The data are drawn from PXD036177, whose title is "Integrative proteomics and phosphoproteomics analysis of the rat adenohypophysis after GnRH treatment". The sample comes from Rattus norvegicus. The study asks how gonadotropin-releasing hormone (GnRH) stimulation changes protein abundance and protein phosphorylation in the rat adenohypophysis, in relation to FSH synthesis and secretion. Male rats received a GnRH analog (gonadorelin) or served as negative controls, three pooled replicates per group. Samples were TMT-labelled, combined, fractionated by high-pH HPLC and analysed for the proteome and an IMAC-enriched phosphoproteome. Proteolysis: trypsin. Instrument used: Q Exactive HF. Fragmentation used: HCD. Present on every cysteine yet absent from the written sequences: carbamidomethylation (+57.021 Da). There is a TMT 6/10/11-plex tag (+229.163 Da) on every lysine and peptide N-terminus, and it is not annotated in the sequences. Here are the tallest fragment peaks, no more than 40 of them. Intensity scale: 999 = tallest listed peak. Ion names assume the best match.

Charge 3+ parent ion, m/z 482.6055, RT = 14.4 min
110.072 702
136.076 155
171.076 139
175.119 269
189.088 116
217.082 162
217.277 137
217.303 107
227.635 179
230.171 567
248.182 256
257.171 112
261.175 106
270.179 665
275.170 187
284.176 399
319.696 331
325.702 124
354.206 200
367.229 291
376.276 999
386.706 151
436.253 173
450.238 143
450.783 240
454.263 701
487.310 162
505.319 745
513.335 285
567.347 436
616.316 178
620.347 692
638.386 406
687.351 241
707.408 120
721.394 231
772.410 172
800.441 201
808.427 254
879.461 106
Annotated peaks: 376.276 = y1+ +K; 505.319 = y2+ +E; 620.347 = y3+ +D; 721.394 = y4+ +T; 808.427 = y5+ +S; 879.461 = y6+ +A; 367.229 = b1+ +H; 454.263 = b2+ +S; 227.635 = b2++; 567.347 = b3+ +L; 284.176 = b3++; 638.386 = b4+ +A; 319.696 = b4++; 487.310 = y2-H2O+; 436.253 = b2-H2O+; 275.170 = b3-H2O++; 707.408 = b5-H2O+; 354.206 = b5-H2O++; 171.076 = int. ST-H2O; 189.088 = int. ST; 217.082 = int. TD; 110.072 = immonium H; 230.171 = whole tag
Possible peptides:
1. HSLASTDEK (confidence 99%)
Mods: only the fixed ones
Formula: C56[13C]8H106N14[15N]2O21
Calculated mass: 1444.7928 Da
Precursor error: +1.3 ppm
Protein match: Prolow-density lipoprotein receptor-related protein 1 (Lrp1, G3V928)
Position in protein: 4520-4528
Organism: Rattus norvegicus